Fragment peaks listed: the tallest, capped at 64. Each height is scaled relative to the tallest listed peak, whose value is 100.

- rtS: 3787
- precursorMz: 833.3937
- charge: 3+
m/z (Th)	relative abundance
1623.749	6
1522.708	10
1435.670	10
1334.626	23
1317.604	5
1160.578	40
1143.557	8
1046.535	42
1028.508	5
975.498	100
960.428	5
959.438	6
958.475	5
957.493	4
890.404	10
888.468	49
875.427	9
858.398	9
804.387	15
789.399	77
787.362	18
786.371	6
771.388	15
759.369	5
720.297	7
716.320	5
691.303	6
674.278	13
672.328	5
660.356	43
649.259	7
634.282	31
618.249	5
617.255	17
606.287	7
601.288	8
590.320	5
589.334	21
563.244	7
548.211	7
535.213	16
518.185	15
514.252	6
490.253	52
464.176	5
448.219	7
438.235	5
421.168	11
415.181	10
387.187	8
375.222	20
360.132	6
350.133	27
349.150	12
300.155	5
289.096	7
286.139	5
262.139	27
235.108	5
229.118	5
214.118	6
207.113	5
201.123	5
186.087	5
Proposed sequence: ADYANVGLATSTC(+71.04)NASVEAVDIDK 0.90
Mods: propionamide on C13 | Formula: C104H168N28O41S | Calculated monoisotopic mass: 2497.1642 Da | Intensity explained: 87% | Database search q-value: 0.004 | Protein match: Outer membrane protein (PBR_0330, D8DXY1) | Protein's organism: Segatella baroniae | Precursor neutral mass: 2497.159 Da
Ions assigned: 262.139 -> y(2), 375.222 -> y(3), 490.253 -> y(4), 660.356 -> y(6), 789.399 -> y(7), 888.468 -> y(8), 975.498 -> y(9), 1046.535 -> y(10), 1160.578 -> y(11), 1334.626 -> y(12), 1435.670 -> y(13), 1522.708 -> y(14), 1623.749 -> y(15), 350.133 -> b(3), 421.168 -> b(4), 535.213 -> b(5), 634.282 -> b(6), 691.303 -> b(7), 804.387 -> b(8), 875.427 -> b(9), 771.388 -> y(7)-18, 957.493 -> y(9)-18, 1143.557 -> y(11)-17, 1317.604 -> y(12)-17, 518.185 -> b(5)-17, 617.255 -> b(6)-17, 674.278 -> b(7)-17, 786.371 -> b(8)-18, 787.362 -> b(8)-17, 858.398 -> b(9)-17, 959.438 -> b(10)-17, 606.287 -> a(6), 186.087 -> int AN, 201.123 -> int VE-28, 207.113 -> int YA-28, 214.118 -> int NV, 229.118 -> int VE, 235.108 -> int YA, 286.139 -> int AVD, 289.096 -> int C(+71.04)N, 300.155 -> int VEA, 349.150 -> int YAN, 360.132 -> int C(+71.04)NA, 387.187 -> int ASVE, 415.181 -> int EAVD, 448.219 -> int YANV, 464.176 -> int DYAN

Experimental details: Material from Segatella baroniae B14 was analysed. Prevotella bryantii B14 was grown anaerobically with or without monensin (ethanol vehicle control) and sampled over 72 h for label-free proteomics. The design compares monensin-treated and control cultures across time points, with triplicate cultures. Sample details: strain: B14; material: cells; medium: M2-B. Protease for the digest: trypsin. Fragment spectra were generated by HCD and measured on Q Exactive HF.